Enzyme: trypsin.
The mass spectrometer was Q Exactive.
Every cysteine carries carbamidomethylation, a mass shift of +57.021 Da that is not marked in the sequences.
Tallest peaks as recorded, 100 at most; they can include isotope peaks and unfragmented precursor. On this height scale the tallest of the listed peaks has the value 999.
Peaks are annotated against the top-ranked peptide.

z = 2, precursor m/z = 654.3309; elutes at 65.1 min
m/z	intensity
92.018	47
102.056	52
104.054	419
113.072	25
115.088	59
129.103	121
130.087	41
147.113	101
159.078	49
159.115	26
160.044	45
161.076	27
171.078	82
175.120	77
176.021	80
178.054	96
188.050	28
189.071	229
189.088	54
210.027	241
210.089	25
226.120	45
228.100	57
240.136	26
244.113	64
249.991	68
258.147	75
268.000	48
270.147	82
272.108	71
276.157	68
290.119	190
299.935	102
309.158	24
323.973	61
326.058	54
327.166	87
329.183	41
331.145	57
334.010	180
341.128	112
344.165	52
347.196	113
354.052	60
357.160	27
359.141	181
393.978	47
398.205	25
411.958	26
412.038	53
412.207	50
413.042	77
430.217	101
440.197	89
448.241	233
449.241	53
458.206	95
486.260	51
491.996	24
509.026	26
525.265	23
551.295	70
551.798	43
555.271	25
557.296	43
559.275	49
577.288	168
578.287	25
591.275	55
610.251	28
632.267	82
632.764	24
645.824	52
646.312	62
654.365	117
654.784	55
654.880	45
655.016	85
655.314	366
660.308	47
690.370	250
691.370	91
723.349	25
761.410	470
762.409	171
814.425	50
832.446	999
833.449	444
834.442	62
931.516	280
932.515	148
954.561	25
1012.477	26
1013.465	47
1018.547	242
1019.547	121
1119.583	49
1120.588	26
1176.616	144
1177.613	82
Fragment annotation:
y(1): 147.11
y(2): 276.16
y(3): 347.20
y(4): 448.24
y(5): 577.29
y(6): 690.37
y(7): 761.41
y(8): 832.45
y(9): 931.52
y(10): 1018.55
y(12): 1176.62
b(2): 189.07
b(3): 290.12
y(1)-H2O: 129.10
y(1)-NH3: 130.09
y(2)-H2O: 258.15
y(3)-H2O: 329.18
y(5)-H2O: 559.28
y(11)-H2O^2: 551.30
b(3)-H2O: 272.11
b(4)-H2O: 359.14
b(5)-H2O: 458.21
a(2): 161.08
p-NH3^2: 645.82
internal GT: 159.08
internal TS-H2O: 171.08
internal TS: 189.09
imm E: 102.06
imm M: 104.05
y(4) M+1: 449.24
y(11)-H2O^2 M+1: 551.80
y(5) M+1: 578.29
y(6) M+1: 691.37
y(7) M+1: 762.41
y(8) M+1: 833.45
y(9) M+1: 932.52
y(10) M+1: 1019.55
y(12) M+1: 1177.61
Ranking: {"MGTSVAALETAEK": 0.99}
Mods: none
Precursor error: +2.6 ppm
Intensity explained: 61%
Bonds covered: 12 of 12
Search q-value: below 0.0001